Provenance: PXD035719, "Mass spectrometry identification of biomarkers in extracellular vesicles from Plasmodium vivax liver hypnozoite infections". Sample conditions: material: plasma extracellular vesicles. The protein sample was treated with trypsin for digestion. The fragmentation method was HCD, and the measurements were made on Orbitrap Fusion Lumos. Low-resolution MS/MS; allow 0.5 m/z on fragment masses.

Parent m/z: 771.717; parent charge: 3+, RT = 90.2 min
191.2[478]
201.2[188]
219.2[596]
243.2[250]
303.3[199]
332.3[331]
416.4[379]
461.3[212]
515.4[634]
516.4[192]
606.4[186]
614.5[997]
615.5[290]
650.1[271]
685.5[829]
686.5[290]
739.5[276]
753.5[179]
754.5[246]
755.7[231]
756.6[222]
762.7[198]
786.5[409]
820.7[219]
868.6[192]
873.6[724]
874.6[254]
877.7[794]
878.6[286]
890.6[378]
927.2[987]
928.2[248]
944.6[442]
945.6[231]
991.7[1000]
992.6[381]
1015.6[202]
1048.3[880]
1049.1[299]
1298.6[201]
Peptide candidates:
* AFLEVNEEGSEAAASTAVVIAGR + a sodium ion in place of a proton (+21.982 Da) (site open) [0.90]
Precursor neutral mass: 2312.129 Da
Fragment annotation: y3 +AGR (303.3), y4 +I (416.4), y5 +V (515.4), y6 +V (614.5), y7 +A (685.5), y8 +T (786.5), y9 +S (873.6), y10 +A (944.6), y11 +A (1015.6), y17 2+ (820.7), y18 2+ +N (877.7), y19 2+ +V (927.2), y20 2+ +E (991.7), y21 2+ +L (1048.3), b2 +AF (219.2), b3 +L (332.3), b4 +E (461.3), b12 (1298.6), b12 2+ (650.1), y18-H2O 2+ (868.6), b2-H2O (201.2), a2 (191.2), y5 isotope (516.4), y6 isotope (615.5), y7 isotope (686.5), y9 isotope (874.6), y10 isotope (945.6)